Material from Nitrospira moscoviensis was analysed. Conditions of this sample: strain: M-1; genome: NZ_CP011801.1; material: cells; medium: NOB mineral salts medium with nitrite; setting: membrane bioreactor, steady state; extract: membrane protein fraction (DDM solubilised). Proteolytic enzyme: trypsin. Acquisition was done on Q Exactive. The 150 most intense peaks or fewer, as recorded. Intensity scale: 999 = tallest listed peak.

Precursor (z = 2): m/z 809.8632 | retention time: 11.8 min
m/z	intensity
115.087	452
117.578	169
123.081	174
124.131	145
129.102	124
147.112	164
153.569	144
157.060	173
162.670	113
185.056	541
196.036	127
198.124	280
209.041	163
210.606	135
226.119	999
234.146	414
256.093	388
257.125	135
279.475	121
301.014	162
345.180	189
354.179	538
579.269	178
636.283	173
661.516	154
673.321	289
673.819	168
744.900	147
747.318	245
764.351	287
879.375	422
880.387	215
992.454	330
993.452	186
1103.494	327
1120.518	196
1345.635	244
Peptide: DSAPQQLDQGSEESK [very high, 99%]
Mods: none; Elemental formula: C64H103N19O30; Calculated monoisotopic mass: 1617.7118 Da; Error: +0.0 ppm; Matched intensity: 72%; Bonds covered: 9 of 14; Protein: Large ribosomal subunit protein uL5 (rplE, A0A0K2G9J7); Protein positions: 21-35; Taxon: Nitrospira moscoviensis; Observed mass: 1617.712 Da
Annotation: 147.112 y1; 234.146 y2; 579.269 y5; 636.283 y6; 764.351 y7; 879.375 y8; 992.454 y9; 1120.518 y10; 1345.635 y12; 673.321 y12 2+; 129.102 y1-H2O; 345.180 y3-H2O; 747.318 y7-NH3; 1103.494 y10-NH3; 185.056 b2-H2O; 256.093 b3-H2O; 198.124 internal PQ-CO; 226.119 internal PQ; 257.125 internal QQ; 354.179 internal PQQ; 673.819 y12 2+ M+1; 993.452 y9 M+1